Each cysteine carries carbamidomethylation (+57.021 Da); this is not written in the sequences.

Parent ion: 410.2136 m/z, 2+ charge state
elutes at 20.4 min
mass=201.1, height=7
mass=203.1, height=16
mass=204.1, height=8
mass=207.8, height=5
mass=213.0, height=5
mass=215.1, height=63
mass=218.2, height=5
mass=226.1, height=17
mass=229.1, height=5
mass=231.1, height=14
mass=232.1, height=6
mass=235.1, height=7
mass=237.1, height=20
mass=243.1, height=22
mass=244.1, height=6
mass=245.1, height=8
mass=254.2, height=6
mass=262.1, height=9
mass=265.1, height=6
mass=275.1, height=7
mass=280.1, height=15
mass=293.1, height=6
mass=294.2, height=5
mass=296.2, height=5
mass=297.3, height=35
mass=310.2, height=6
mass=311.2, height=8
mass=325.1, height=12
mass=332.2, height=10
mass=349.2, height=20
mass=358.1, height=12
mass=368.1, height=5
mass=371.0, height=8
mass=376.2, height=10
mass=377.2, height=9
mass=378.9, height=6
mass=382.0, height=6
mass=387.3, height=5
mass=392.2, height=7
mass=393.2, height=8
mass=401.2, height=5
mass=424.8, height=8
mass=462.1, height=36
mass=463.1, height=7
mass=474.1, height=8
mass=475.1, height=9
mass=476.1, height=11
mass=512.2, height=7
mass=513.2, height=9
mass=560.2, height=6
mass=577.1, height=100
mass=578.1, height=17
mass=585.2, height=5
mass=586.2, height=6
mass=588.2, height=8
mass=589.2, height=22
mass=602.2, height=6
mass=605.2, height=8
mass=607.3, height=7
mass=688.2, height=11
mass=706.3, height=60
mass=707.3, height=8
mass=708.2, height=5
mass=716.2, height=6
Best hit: LEDLSSR (0.99)
PTMs: none | Molecular formula: C33H58N10O14 | Precursor error: -0.9 ppm | Explained intensity: 45% | Backbone bonds with an ion: 5 of 6 | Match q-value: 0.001 | Protein: Putative cysteine ligase BshC (bshC, P55342) | Position in protein: 43-49
Matched peaks: 577.1 is y5+, 215.1 is a2+, 706.3 is y6+, 462.1 is y4+, 243.1 is b2+, 349.2 is y3+, 578.1 is y5+ iso1, 358.1 is b3+, 262.1 is y2+, 245.1 is y2-NH3+, 707.3 is y6+ iso1, 463.1 is y4+ iso1

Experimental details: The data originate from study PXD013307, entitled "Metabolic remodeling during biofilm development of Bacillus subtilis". Organism(s): Bacillus subtilis subsp. subtilis NCIB 3610 = ATCC 6051 = DSM 10. Sample details: strain: NCIB 3610; material: pellicle biofilm cells; time: 28 h. Proteins were proteolysed with trypsin. Fragmented using HCD. Expect fragment mass errors of up to 0.5 m/z.